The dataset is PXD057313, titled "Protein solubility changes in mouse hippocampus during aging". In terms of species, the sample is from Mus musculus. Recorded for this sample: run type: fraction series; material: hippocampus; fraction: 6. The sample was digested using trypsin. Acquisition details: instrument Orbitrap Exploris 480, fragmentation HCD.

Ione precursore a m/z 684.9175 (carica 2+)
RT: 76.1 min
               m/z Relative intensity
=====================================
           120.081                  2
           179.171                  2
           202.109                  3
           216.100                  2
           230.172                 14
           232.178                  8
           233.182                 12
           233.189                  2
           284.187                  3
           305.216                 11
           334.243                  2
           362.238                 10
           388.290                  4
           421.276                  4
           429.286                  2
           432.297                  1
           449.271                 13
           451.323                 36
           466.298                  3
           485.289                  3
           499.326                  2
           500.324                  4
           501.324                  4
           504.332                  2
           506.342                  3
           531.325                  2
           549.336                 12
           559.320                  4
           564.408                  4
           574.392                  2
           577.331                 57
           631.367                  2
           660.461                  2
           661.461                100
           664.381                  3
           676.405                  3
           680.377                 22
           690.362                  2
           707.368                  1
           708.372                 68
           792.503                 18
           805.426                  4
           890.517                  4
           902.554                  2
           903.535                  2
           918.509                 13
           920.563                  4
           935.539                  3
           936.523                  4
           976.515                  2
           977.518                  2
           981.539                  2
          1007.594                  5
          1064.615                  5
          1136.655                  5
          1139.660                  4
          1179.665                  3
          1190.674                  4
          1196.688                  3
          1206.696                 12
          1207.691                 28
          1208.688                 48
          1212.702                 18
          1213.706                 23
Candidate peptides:
#1 (+304.21)-GSQMPLK(+304.21) (almost certain)
Modified residues: a TMTpro tag on the N-terminus and a TMTpro tag on K7 | Molecular formula: C48[13C]14H107N11[15N]4O16S | Monoisotopic mass: 1367.8092 Da | Error: +8.2 ppm | Backbone bonds with an ion: 6 of 6 | From protein: Fasciculation and elongation protein zeta-1 (Fez1, Q8K0X8) | Protein positions: 307-313 | Precursor neutral mass: 1367.820 Da
What each peak is:
216.100 internal SQ
305.216 tag ion
334.243 a1
362.238 b1
421.276 a2
449.271 b2
451.323 y1
549.336 a3
559.320 b3-18
564.408 y2
577.331 b3
661.461 y3
676.405 prec-17(2+)
680.377 a4
690.362 b4-18
708.372 b4
792.503 y4
805.426 b5
890.517 a6
903.535 y5-17
918.509 b6
920.563 y5
1007.594 y6